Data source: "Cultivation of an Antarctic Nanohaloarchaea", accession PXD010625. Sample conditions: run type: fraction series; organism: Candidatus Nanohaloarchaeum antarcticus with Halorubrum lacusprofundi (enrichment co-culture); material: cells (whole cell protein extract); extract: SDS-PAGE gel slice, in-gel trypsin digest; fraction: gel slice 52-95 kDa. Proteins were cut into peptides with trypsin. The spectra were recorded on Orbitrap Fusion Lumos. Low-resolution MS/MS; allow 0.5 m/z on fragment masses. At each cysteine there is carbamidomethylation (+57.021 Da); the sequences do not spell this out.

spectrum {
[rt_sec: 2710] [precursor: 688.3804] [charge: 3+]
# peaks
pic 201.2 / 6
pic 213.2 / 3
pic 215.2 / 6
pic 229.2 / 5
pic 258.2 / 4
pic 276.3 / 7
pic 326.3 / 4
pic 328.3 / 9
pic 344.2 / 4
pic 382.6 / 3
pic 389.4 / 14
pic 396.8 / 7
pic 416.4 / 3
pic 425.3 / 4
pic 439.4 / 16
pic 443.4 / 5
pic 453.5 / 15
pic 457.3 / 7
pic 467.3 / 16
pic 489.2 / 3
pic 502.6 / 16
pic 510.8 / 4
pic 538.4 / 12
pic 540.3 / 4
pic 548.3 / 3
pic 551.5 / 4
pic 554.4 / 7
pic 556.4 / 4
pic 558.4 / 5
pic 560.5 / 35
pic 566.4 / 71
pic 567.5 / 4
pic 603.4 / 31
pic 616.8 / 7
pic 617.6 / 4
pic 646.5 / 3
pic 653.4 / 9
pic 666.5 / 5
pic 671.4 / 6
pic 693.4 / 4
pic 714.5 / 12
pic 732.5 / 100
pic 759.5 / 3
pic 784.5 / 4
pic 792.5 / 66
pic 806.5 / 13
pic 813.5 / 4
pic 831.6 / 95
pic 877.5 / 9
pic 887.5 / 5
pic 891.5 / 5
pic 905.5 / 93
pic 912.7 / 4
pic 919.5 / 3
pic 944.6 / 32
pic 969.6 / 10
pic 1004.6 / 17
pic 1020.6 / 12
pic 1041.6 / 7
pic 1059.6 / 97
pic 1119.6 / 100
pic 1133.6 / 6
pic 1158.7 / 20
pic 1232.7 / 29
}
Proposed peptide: VTEHVPEIVDLVETLIEK
Probability: 0.99
Explained intensity: 84%; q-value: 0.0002
Marked peaks:
b2 201.2
y2-18 258.2
y2 276.3
y3 389.4
b7^2 396.8
y7^2 416.4
b8^2 453.5
b4 467.3
y4 or b9^2 502.6
a5 538.4
b5-18 548.3
b10^2 560.5
b5 566.4
b5 13C 567.5
y5 603.4
b11^2 616.8
b12^2 666.5
y6-18 714.5
y6 732.5
b7 792.5
y7-18 813.5
y7 831.6
a8 877.5
b8-18 887.5
b8 905.5
y8 944.6
b9 1004.6
y9-18 1041.6
y9 1059.6
b10 1119.6
y10 1158.7
b11 1232.7